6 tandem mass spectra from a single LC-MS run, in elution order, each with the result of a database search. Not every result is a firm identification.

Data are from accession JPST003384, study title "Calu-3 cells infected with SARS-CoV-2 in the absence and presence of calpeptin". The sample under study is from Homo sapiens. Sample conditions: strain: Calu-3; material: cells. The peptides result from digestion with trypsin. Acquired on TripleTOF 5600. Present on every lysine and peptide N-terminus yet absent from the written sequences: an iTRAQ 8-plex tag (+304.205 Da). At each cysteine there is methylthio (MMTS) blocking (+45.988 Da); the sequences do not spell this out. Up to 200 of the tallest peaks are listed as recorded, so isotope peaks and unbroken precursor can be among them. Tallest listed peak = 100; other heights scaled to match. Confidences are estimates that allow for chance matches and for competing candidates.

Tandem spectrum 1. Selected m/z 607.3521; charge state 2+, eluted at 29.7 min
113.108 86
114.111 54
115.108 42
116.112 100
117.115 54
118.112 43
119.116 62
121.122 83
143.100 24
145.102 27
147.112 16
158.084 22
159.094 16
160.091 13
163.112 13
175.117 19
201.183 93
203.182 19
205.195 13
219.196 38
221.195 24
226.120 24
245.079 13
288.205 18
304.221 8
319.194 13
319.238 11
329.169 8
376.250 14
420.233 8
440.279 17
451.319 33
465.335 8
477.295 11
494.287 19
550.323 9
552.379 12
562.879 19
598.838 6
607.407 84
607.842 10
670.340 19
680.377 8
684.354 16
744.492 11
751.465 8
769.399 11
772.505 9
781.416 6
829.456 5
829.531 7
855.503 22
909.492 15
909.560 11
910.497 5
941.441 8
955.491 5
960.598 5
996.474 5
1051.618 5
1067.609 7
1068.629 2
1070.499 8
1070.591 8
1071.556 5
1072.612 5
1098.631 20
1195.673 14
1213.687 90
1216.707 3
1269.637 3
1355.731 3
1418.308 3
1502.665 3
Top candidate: none found

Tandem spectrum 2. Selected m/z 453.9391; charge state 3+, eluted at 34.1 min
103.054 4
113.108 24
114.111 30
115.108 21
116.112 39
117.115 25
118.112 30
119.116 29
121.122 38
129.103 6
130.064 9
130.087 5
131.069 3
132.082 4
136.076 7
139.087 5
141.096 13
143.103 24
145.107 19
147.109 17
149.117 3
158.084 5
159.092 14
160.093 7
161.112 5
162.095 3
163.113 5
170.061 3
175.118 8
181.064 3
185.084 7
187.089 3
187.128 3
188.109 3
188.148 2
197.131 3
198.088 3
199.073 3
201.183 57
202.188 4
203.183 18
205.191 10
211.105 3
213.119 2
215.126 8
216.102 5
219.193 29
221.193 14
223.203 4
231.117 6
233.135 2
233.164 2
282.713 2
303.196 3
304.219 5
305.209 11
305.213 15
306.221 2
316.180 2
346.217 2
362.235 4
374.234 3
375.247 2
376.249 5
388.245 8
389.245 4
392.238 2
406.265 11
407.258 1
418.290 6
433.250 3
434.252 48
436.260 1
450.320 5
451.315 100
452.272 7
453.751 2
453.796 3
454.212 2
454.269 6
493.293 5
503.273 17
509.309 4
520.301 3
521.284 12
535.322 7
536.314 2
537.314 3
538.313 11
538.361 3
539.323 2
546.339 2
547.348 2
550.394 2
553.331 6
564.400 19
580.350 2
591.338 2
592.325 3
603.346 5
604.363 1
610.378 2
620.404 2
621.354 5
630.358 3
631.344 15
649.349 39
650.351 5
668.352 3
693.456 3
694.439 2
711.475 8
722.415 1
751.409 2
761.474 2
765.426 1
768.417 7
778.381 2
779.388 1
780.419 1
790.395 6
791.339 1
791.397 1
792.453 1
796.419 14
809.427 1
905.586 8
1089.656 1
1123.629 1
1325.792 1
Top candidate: GTGEFIK, probability 55% or other, probability 45%
Annotation: 451.315 (y1), 564.400 (y2), 711.475 (y3), 362.235 (b1), 520.301 (b3), 649.349 (b4), 796.419 (b5), 694.439 (y3-NH3), 631.344 (b4-H2O), 621.354 (a4), 768.417 (a5), 305.213 (tag ion), 113.108 (tag reporter), 114.111 (tag reporter), 115.108 (tag reporter), 116.112 (tag reporter), 117.115 (tag reporter), 118.112 (tag reporter), 119.116 (tag reporter), 121.122 (tag reporter), 650.351 (b4 M+1)

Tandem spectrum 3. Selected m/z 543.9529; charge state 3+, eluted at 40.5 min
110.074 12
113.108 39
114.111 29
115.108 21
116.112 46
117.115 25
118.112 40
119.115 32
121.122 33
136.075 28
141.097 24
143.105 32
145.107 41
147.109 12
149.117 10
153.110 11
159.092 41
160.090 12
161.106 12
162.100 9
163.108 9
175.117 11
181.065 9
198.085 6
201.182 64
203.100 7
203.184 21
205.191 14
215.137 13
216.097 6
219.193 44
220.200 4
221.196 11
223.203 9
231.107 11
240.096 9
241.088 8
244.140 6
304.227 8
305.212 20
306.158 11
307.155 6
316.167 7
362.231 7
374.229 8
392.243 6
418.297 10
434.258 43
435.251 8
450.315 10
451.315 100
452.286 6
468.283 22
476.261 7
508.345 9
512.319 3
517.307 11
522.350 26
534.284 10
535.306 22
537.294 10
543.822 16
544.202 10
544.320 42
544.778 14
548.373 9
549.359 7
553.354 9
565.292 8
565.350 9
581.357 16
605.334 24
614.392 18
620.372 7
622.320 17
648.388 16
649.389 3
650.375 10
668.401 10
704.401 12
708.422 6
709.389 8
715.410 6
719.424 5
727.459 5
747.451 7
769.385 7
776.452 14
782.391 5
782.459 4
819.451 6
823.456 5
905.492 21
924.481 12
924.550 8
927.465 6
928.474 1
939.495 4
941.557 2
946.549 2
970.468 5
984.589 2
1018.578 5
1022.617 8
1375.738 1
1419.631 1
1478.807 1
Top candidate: unassigned

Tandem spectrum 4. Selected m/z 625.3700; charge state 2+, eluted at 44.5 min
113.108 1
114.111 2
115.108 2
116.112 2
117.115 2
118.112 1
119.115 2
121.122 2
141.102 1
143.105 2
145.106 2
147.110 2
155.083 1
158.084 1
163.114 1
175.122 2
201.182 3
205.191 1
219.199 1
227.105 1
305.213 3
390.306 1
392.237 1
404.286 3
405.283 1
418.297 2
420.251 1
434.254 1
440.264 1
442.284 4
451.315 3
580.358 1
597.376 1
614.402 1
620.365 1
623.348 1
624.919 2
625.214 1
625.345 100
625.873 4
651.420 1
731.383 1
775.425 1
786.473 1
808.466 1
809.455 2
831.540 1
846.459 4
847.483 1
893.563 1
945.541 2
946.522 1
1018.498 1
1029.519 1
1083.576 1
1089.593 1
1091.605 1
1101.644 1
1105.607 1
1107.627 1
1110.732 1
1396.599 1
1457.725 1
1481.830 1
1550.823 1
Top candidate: no confident match

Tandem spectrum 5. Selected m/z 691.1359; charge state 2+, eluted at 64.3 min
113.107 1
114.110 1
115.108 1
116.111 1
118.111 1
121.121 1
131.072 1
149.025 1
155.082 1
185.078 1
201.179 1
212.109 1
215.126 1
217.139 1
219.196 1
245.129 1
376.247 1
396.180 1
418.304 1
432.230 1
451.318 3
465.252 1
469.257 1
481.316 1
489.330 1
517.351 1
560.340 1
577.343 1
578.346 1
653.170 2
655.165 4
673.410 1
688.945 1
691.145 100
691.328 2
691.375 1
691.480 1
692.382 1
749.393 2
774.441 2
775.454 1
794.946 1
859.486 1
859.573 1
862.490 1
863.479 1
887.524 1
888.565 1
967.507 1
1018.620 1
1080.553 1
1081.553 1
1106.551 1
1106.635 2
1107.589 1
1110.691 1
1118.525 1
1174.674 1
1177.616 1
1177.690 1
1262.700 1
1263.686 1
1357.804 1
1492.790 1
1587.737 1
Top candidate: no reliable match

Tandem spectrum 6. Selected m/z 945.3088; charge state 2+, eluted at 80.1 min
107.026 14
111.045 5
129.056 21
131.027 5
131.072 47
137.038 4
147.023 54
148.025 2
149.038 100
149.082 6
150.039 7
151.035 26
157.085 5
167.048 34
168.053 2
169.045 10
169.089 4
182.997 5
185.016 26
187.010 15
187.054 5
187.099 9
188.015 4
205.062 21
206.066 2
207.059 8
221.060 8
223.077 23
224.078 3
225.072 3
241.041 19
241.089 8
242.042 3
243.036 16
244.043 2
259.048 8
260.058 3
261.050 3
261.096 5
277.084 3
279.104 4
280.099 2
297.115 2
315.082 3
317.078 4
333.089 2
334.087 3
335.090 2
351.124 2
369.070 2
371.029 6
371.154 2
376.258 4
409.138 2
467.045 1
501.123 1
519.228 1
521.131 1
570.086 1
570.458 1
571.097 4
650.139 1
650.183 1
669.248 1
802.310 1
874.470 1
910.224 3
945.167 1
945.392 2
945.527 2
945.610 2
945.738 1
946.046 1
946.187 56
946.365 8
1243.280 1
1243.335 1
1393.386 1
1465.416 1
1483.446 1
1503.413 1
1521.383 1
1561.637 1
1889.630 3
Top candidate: no confident match